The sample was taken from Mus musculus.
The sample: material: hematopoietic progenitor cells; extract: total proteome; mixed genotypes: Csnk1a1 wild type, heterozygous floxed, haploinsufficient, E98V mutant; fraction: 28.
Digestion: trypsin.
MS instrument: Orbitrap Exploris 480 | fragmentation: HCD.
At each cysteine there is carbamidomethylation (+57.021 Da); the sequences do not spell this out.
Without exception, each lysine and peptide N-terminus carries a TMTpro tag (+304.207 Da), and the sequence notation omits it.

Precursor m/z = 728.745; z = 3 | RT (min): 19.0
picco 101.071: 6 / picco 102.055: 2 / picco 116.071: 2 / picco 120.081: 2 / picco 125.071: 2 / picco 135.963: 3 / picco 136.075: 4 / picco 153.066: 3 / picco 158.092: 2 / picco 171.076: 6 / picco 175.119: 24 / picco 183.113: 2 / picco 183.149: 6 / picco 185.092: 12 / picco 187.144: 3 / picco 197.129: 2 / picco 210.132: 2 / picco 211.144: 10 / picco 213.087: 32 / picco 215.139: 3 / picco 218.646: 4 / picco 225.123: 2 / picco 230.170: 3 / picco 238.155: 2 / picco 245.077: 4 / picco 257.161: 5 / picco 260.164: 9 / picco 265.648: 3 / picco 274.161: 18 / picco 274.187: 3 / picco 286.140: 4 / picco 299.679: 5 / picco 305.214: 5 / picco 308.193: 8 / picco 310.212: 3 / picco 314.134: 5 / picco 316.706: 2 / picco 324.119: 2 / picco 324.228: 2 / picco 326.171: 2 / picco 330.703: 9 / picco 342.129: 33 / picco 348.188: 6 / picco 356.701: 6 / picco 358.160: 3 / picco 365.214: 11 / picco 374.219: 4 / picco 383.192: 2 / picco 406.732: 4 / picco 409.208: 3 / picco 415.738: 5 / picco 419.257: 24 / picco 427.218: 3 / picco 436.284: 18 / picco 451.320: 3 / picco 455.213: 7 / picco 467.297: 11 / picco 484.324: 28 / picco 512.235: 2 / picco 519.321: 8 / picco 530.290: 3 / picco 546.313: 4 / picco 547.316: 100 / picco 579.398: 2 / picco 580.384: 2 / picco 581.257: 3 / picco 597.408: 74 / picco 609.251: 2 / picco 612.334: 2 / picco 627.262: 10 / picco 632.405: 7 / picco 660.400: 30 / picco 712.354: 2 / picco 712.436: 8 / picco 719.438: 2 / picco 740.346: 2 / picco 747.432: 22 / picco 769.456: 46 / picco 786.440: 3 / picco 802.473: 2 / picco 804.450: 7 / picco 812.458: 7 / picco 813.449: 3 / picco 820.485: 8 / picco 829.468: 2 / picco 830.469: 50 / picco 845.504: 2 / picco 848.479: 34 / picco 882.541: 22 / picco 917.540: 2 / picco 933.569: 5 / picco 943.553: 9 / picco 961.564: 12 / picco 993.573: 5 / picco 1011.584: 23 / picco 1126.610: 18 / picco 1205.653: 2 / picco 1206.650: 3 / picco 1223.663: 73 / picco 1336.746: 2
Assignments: 175.119 [y1] | 274.187 [y2] | 484.324 [y4] | 597.408 [y5] | 712.436 [y6] | 769.456 [y7] | 882.541 [y8] | 1011.584 [y9] | 1126.610 [y10] | 1223.663 [y11] | 612.334 [y11^2+] | 1336.746 [y12] | 419.257 [b1] | 547.316 [b2] | 660.400 [b3] | 747.432 [b4] | 848.479 [b5] | 961.564 [b6] | 158.092 [y1-NH3] | 257.161 [y2-NH3] | 467.297 [y4-NH3] | 580.384 [y5-NH3] | 993.573 [y9-H2O] | 1205.653 [y11-H2O] | 530.290 [b2-NH3] | 830.469 [b5-H2O] | 943.553 [b6-H2O] | 519.321 [a2] | 632.405 [a3] | 719.438 [a4] | 820.485 [a5] | 933.569 [a6] | 183.149 [int(LP-CO)] | 185.092 [int(PD-CO)] | 187.144 [int(TL-CO)] | 197.129 [int(TL-H2O)] | 211.144 [int(LP)] | 213.087 [int(PD)] | 215.139 [int(TL)] | 245.077 [int(DE)] | 286.140 [int(LGD)] | 310.212 [int(PLV)] | 324.119 [int(PDE-H2O)] | 324.228 [int(LPL)] | 326.171 [int(LPD)] | 342.129 [int(PDE)] | 358.160 [int(DEL)] | 383.192 [int(GDLP)] | 427.218 [int(TLPD)] | 455.213 [int(LPDE)] | 512.235 [int(PDELG)] | 627.262 [int(PDELGD)] | 101.071 [imm Q] | 102.055 [imm E] | 305.214 [tag ion] | 1206.650 [y11-H2O M+1]
Interpretation: NQLSTLPDELGDLPLVR (confident, 99%)
PTMs: only the fixed ones
Calculated mass: 2183.2122 Da
Matched intensity: 81%
Bond coverage: 15 of 16
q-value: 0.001
Neutral mass: 2183.213 Da